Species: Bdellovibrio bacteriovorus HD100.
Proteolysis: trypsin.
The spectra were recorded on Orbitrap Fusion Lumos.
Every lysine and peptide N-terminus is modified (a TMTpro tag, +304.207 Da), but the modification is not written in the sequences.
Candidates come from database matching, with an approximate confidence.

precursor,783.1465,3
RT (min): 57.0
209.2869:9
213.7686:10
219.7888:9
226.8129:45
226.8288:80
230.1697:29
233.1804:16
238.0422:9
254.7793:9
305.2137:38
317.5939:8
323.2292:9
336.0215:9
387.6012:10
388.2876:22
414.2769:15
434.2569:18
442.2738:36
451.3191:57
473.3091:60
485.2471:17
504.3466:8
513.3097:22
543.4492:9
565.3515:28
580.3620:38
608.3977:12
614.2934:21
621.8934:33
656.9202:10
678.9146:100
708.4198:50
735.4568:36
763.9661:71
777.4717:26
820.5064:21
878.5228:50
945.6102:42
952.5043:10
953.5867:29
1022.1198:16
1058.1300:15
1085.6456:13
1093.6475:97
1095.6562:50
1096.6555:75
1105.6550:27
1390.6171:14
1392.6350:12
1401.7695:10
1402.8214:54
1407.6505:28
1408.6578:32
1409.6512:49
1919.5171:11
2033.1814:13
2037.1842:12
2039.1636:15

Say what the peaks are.
| m/z | ion |
|---|---|
| 451.3191 | y1 |
| 580.3620 | y2 |
| 708.4198 | y3 |
| 878.5228 | y5 |
| 1105.6550 | y7 |
| 1402.8214 | y10 |
| 953.5867 | y12^2 |
| 442.2738 | b1 |
| 513.3097 | b2 |
| 945.6102 | b3 |
| 473.3091 | b3^2 |
| 565.3515 | b5^2 |
| 621.8934 | b6^2 |
| 678.9146 | b7^2 |
| 735.4568 | b8^2 |
| 763.9661 | b9^2 |
| 820.5064 | b10^2 |
| 414.2769 | a1 |
| 777.4717 | p-NH3^3 |
| 504.3466 | int(AK) |
| 305.2137 | cleaved tag |

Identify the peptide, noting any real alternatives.
1. HAKPSINIGIQEK 99%

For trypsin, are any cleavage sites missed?
No site was missed.

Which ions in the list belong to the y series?
y1, y2, y3, y5, y7, y10 and y12.

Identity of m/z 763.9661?
Ion b9^2 is the peak at m/z 763.9661: the first 9 residues (HAKPSINIG), charge 2+.

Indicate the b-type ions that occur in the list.
b1, b2, b3, b5, b6, b7, b8, b9 and b10.